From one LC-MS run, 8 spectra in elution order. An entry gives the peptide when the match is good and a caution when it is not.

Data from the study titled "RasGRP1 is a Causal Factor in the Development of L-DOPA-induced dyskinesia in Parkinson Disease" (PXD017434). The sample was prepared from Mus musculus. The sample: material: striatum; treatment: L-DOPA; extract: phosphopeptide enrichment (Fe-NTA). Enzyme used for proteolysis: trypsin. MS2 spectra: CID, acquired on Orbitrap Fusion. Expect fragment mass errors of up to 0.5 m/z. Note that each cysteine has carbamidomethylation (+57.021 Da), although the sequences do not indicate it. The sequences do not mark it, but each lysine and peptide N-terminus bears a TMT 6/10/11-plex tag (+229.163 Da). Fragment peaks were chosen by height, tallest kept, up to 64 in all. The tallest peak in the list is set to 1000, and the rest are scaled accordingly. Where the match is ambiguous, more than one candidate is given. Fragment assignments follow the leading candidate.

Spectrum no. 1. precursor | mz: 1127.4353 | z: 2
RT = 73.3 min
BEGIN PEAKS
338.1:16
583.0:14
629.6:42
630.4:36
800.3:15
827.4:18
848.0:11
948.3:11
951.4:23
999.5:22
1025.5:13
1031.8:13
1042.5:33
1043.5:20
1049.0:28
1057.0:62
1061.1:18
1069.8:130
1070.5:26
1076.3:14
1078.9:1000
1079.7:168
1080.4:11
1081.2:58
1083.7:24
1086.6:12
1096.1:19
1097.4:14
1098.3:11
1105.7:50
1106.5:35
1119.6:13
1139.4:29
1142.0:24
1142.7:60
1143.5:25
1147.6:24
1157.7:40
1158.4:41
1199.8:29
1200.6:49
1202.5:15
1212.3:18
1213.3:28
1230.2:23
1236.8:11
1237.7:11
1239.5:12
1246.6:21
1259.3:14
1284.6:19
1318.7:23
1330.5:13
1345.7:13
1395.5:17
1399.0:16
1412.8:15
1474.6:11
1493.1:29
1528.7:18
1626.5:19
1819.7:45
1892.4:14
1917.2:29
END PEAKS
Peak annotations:
- y8+, 1042.5
- y9+ +D, 1157.7
- b3+ +FHD, 629.6
- y9-H2O+, 1139.4
- b7-H3PO4+, 999.5
- a7+, 1069.8
- parent-H3PO4++, 1078.9
- y8+ isotope, 1043.5
First choice: FHDS[Phospho]EGDDTEETEDYR (high)
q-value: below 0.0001

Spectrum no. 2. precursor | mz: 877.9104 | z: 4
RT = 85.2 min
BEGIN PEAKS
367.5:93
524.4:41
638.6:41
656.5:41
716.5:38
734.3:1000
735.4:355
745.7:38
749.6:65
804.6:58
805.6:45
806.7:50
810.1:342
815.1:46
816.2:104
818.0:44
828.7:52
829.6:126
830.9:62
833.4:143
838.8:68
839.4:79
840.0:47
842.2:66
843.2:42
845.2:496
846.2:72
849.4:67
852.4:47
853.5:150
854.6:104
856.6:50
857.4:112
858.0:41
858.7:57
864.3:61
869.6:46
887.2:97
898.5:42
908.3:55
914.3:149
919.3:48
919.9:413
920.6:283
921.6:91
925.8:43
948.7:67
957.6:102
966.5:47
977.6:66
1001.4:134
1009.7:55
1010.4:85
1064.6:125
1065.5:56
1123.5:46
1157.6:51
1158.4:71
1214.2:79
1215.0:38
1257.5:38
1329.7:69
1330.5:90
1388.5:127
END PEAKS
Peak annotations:
- y8+, 734.3
- y9+ +V, 833.4
- y10+ +S, 920.6
- y11+ +G, 977.6
- y12+ +S, 1064.6
- b7++, 656.5
- b13++, 966.5
- b14++ +S, 1010.4
- b22++, 1388.5
- b13-H2O++, 957.6
- b15-H3PO4++, 1009.7
- y27-H2O++ or b21-NH3++, 1330.5
- parent-H3PO4++++, 853.5
- y8+ isotope, 735.4
- y10+ isotope, 921.6
- y12+ isotope, 1065.5
First choice: EDKS[Phospho]PSEESTTTTSPESISGSVPSSGSSGR (very low); or EDKSPSEESTTTTS[Phospho]PESISGSVPSSGSSGR (very low); or EDKSPS[Phospho]EESTTTTSPESISGSVPSSGSSGR (very low); or EDKSPSEES[Phospho]TTTTSPESISGSVPSSGSSGR (very low)

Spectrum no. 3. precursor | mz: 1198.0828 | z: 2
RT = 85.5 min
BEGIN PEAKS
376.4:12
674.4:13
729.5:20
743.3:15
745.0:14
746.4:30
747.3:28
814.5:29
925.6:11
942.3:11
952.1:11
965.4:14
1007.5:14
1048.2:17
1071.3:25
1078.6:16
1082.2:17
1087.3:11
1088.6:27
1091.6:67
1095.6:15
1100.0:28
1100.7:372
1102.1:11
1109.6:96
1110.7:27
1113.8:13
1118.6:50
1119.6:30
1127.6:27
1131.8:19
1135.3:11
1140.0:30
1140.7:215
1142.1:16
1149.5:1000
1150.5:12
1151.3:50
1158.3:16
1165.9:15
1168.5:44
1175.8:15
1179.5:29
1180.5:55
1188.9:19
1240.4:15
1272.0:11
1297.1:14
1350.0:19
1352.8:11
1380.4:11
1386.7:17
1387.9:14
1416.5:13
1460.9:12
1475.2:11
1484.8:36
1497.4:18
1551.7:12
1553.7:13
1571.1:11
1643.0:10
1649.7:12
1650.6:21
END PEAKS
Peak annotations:
- y4+, 746.4
- y7+ +PCD, 1118.6
- b4-H3PO4+, 814.5
- b7-H3PO4+, 1179.5
- b10-H3PO4+, 1551.7
- parent-H3PO4++, 1149.5
- y7+ isotope, 1119.6
First choice: SKS[Phospho]APTS[Phospho]PCDQELK (high); or S[Phospho]KSAPTS[Phospho]PCDQELK (very low)

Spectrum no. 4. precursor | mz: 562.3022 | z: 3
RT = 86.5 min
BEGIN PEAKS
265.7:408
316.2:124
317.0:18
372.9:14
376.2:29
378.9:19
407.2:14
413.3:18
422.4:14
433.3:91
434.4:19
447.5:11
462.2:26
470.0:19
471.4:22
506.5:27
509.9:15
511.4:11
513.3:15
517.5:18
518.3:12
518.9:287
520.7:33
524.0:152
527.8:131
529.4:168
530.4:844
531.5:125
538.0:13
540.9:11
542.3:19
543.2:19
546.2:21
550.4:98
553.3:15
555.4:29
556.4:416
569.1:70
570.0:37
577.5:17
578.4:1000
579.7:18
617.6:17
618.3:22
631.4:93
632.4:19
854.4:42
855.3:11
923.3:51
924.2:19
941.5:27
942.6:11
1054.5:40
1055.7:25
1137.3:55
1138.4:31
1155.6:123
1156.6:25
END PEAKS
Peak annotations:
- y1+ +K, 376.2
- y2+ +G, 433.3
- y3+ +P, 530.4
- y3++, 265.7
- y4+ +T, 631.4
- y4++, 316.2
- b5+, 854.4
- b6+ +S, 941.5
- b6++, 471.4
- b7+ +L, 1054.5
- b7++, 527.8
- b8+ +T, 1155.6
- b8++, 578.4
- b6-H2O+, 923.3
- b6-H2O++, 462.2
- b7-H2O++, 518.9
- b8-H3PO4++, 529.4
- parent-H2O+++, 556.4
- y2+ isotope, 434.4
- y3+ isotope, 531.5
- y4+ isotope, 632.4
- b5+ isotope, 855.3
- b6-H2O+ isotope, 924.2
- b6+ isotope, 942.6
- b8+ isotope, 1156.6
First choice: TVS[Phospho]QESLTPGK (moderate); or T[Phospho]VSQESLTPGK (very low); or TVSQES[Phospho]LTPGK (very low)

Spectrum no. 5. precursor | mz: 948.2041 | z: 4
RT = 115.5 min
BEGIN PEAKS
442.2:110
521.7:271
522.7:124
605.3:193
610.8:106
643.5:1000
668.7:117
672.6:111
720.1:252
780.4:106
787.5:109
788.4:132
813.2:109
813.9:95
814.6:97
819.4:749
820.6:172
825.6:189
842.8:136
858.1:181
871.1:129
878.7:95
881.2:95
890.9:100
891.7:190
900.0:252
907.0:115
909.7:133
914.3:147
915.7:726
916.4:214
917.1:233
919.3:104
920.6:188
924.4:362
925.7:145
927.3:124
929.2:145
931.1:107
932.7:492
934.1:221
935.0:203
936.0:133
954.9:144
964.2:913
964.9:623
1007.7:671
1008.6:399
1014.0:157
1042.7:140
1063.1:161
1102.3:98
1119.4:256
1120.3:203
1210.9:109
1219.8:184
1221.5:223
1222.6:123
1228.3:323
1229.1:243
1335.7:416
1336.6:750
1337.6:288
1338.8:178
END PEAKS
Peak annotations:
- y5+, 1042.7
- y6++ +S[Phospho], 605.3
- y9++ +GAT, 720.1
- y12++ +PYM, 915.7
- y13++ +P, 964.2
- y14++ +S, 1007.7
- y18++, 1228.3
- y18+++, 819.4
- y20++ +TD, 1336.6
- b9+, 1119.4
- b11+ +TD, 1335.7
- b16++, 932.7
- b9+ isotope, 1120.3
First choice: GGSLGCQTETDPDTQSPPYMGATS[Phospho]PPKDK (moderate)

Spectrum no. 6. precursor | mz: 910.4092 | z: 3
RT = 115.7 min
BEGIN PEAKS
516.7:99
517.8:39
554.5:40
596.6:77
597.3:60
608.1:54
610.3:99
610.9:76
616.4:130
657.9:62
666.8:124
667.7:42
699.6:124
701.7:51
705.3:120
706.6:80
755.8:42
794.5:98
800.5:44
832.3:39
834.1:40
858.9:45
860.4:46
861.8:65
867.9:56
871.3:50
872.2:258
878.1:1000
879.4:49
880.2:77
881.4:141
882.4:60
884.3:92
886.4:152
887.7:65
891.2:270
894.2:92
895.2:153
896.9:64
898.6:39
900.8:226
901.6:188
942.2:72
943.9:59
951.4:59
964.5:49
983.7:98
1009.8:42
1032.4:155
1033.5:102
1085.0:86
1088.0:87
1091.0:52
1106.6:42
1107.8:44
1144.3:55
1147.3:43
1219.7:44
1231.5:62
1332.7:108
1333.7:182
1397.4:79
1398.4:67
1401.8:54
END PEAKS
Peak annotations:
- y6+, 705.3
- y9+ +PTE, 1032.4
- y9++, 516.7
- y12++ +S[Phospho]PT, 699.6
- y13++ +L, 755.8
- b5+, 794.5
- b6+ +S, 881.4
- b8+ +PQ, 1106.6
- b9+ +L, 1219.7
- b9++, 610.3
- b10+ +L, 1332.7
- b13-H3PO4++, 800.5
- parent-H3PO4+++, 878.1
- b6+ isotope, 882.4
- y9+ isotope, 1033.5
First choice: QSYGESPQLLS[Phospho]PTPTEGDQDDR (low); or QSYGESPQLLSPT[Phospho]PTEGDQDDR (low)

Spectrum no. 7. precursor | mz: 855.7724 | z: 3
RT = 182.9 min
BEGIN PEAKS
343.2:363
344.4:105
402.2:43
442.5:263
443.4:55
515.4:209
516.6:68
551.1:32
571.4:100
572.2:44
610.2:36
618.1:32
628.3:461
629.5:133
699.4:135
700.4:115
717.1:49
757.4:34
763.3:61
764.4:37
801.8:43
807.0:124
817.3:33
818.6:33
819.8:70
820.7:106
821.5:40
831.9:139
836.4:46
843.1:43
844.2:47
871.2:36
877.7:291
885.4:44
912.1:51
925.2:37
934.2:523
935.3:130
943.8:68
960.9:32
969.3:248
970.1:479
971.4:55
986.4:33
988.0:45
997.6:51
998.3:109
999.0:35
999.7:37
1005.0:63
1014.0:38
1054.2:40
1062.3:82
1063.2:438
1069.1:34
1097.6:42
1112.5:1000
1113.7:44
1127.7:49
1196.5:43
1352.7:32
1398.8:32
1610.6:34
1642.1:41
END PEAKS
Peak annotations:
- y3+ +PAR, 343.2
- y4+ +V, 442.5
- y5+ +E, 571.4
- y6+ +G, 628.3
- y7+ +A, 699.4
- b2+ +TA, 402.2
- b3+ +L, 515.4
- b12+, 1398.8
- b14++ +LE, 820.7
- b15++ +L, 877.7
- b16++ +L, 934.2
- b18++ +AG, 998.3
- b20++ +EV, 1112.5
- y22-H3PO4++, 1069.1
- b17++ or y19-NH3++, 969.3
- y4+ isotope, 443.4
- y5+ isotope, 572.2
- y6+ isotope, 629.5
First choice: TALPTS[Phospho]GSSTGELELLAGEVPAR (very low); or TALPTSGSS[Phospho]TGELELLAGEVPAR (very low); or TALPTSGS[Phospho]STGELELLAGEVPAR (very low); or TALPTSGSST[Phospho]GELELLAGEVPAR (very low)

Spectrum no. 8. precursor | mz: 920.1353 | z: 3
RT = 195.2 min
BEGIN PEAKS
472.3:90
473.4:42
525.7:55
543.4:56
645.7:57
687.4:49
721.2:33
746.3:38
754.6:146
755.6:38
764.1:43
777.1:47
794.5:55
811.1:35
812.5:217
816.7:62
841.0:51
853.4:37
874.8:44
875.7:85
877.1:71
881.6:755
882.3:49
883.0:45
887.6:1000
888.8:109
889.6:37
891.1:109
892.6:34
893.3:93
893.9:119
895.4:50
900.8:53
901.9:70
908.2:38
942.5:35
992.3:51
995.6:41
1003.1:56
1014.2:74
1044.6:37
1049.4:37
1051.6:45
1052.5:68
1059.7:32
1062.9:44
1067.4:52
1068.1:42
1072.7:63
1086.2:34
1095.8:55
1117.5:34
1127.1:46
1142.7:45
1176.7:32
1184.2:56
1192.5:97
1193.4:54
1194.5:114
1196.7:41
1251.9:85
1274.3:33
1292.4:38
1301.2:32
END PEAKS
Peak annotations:
- y3+ +LKR, 645.7
- y10++, 754.6
- b2+ +EL, 472.3
- b3+ +A, 543.4
- b9+, 1251.9
- y16-H3PO4++, 1059.7
- y18-NH3++, 1192.5
- b6-H2O+, 892.6
- parent-H3PO4+++, 887.6
First choice: ELALSS[Phospho]PEDLTQDFEELKR (low); or ELALS[Phospho]SPEDLTQDFEELKR (very low)